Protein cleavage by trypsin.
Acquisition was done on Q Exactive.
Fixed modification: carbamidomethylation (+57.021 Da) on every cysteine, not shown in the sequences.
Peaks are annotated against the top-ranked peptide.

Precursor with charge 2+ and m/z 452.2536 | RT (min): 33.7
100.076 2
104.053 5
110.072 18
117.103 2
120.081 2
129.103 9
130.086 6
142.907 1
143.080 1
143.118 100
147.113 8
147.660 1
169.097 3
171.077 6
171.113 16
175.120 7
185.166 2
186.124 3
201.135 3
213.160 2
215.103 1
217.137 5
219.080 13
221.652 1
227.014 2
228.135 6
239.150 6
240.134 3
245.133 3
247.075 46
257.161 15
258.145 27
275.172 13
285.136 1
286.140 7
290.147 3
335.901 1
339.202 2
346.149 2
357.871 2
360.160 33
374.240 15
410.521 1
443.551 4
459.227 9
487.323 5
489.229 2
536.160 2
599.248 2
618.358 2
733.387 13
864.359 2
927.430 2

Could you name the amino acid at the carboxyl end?
Lysine (K)

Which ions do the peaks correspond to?
y1	147.113
y2	275.172
y3	374.240
y4	487.323
y5	618.358
y6	733.387
b2	171.113
b3	286.140
y1-H2O	129.103
y1-NH3	130.086
y2-H2O	257.161
a2	143.118
a3	258.145
internal-LV-CO	185.166
internal-LV	213.160
internal-VD	215.103
internal-ML-CO	217.137
internal-DM-CO	219.080
internal-VQ	228.135
internal-ML	245.133
internal-DM	247.075
internal-DML	360.160
internal-VDML	459.227
imm. M	104.053

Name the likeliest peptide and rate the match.
AVDMLVQK
Posterior probability: 99%
Runners-up: -